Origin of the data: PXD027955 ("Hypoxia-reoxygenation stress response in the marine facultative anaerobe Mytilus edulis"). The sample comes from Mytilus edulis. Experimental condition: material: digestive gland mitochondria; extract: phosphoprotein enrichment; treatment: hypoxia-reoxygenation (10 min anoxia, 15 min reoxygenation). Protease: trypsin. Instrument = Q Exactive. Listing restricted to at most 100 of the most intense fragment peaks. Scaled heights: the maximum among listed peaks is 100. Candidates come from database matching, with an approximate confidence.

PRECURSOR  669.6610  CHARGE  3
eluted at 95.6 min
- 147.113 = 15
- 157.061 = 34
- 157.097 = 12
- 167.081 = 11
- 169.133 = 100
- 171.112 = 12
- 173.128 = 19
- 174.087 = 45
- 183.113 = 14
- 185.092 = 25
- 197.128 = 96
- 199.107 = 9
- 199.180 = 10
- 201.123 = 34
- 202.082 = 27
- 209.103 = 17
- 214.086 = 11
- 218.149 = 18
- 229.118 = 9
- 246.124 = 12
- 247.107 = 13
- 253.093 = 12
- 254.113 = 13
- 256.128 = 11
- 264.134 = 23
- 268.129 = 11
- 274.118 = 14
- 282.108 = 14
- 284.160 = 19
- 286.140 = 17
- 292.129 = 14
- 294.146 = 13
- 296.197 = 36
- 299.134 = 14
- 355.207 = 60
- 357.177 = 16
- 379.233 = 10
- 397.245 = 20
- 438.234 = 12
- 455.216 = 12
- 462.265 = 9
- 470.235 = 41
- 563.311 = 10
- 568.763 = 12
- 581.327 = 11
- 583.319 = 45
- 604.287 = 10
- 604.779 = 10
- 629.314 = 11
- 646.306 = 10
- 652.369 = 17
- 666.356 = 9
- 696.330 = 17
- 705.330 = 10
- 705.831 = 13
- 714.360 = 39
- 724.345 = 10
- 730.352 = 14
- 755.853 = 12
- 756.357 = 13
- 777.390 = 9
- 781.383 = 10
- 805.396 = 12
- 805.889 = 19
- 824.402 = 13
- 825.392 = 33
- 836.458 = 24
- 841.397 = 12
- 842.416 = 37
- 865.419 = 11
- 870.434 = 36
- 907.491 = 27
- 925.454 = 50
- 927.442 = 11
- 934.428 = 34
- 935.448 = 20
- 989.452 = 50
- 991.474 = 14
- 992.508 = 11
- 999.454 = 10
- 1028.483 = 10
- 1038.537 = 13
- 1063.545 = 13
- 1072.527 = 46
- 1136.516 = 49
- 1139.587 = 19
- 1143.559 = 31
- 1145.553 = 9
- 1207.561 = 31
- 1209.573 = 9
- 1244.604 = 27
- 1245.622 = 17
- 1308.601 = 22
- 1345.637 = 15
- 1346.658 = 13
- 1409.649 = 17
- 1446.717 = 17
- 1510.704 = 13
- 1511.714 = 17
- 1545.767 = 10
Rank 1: NSPVVTTTAFM[+15.9949]QMLDHAK
Assignment confidence: 99%
PTMs: oxidation on M11
Elemental formula: C86H139N23O28S2
Calculated mass: 2005.9601 Da
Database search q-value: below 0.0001
From protein: Guanylate cyclase (MEDL_20073, A0A8S3RGD5)
Precursor neutral mass: 2005.961 Da
Ions assigned: 147.113 y1; 218.149 y2; 355.207 y3; 470.235 y4; 583.319 y5; 714.360 y6; 842.416 y7; 989.452 y8; 1136.516 y9; 568.763 y9(2+); 1207.561 y10; 604.287 y10(2+); 1308.601 y11; 1409.649 y12; 705.330 y12(2+); 1510.704 y13; 755.853 y13(2+); 805.396 y14(2+); 202.082 b2; 299.134 b3; 201.123 y2-NH3; 824.402 y7-H2O; 825.392 y7-NH3; 925.454 y8-CH4SO; 1072.527 y9-CH4SO; 1143.559 y10-CH4SO; 1244.604 y11-CH4SO; 696.330 y12-H2O(2+); 1545.767 y14-CH4SO; 282.108 b3-NH3; 174.087 a2; 284.160 internal-SPV; 296.197 internal-PVV; 397.245 internal-PVVT; 705.831 y12(2+) 13C; 756.357 y13(2+) 13C; 1511.714 y13 13C